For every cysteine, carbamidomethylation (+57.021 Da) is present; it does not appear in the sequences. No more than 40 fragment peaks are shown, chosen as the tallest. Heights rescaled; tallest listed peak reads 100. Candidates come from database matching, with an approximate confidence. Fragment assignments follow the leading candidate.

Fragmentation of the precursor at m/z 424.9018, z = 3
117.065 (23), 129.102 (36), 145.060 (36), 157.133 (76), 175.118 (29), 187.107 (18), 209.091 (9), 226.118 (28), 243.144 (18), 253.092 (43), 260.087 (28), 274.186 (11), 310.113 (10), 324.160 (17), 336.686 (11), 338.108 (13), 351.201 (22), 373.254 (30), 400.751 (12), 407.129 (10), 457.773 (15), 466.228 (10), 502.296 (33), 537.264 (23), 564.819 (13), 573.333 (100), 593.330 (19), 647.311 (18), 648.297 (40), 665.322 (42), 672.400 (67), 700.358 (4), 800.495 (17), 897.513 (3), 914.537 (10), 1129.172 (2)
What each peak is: y5 573.333 | y6 672.400 | b2 145.060 | y4 502.296 | y3 373.254 | y1 175.118 | b3 260.087 | a2 117.065 | y11(2+) 593.330 | internal-NK 243.144 | y7 800.495 | y8(2+) 457.773 | y10(2+) 564.819 | y7(2+) 400.751 | y2 274.186 | y8 914.537 | b7 700.358 | y8-17 897.513
Sequence: SGDVNKVAEVVR 99%
Mods: none
Molecular formula: C53H93N17O19
Theoretical neutral mass: 1271.6834 Da
Precursor error: +0.2 ppm
Intensity explained: 52%
Cleavages seen: 11 of 11
Source protein: RNA polymerase-binding transcription factor CarD (carD, A0R561)
Position in protein: 98-109
Protein's organism: Mycolicibacterium smegmatis
Precursor neutral mass: 1271.684 Da
Peptide ends: one end was not made by the enzyme

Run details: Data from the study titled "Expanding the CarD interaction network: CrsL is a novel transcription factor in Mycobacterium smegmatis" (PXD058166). Species sampled: Mycolicibacterium smegmatis. Protease: trypsin. Precursors were fragmented using HCD; instrument: Orbitrap Fusion Lumos.